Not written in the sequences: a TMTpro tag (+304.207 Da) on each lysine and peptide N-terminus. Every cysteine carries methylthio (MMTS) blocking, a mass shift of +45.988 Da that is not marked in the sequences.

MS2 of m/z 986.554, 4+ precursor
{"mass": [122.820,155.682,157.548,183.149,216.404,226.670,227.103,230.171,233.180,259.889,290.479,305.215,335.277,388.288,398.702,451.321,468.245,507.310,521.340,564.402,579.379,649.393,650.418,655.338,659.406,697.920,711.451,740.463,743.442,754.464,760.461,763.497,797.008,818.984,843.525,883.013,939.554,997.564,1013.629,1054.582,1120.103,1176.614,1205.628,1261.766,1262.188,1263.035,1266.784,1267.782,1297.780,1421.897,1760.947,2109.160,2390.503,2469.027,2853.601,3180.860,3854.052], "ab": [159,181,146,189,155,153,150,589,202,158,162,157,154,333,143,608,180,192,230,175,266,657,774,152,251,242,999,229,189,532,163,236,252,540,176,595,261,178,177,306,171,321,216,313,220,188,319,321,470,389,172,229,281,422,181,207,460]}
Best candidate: TTPRPVIVEPLEQLDDEDGLPEKLAQK (99%)
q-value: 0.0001 | Protein: Splicing factor, proline- and glutamine-rich (SFPQ, P23246) | Neutral mass: 3942.187 Da | Specificity: one end was not made by the enzyme
Interpreted peaks: y1+ = 451.321; y2+ = 579.379; y3+ = 650.418; y4+ = 763.497; y7+ = 1421.897; y7++ = 711.451; b2+ = 507.310; b4+ = 760.461; b9+ = 1297.780; b9++ = 649.393; b10++ = 697.920; b11++ = 754.464; b12++ = 818.984; b13++ = 883.013; b14++ = 939.554; b16++ = 1054.582; b18++ = 1176.614; b4-NH3+ = 743.442; int EP = 227.103; int PLEQ = 468.245; int PEK = 659.406; int PEKLA = 843.525; tag ion = 305.215

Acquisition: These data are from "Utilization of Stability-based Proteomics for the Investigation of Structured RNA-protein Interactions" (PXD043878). The sample material stems from Homo sapiens. Conditions of this sample: strain: LNCaP; material: nuclear lysate. Enzyme: trypsin. The instrument in this experiment was Orbitrap Exploris 480; ions were fragmented by HCD.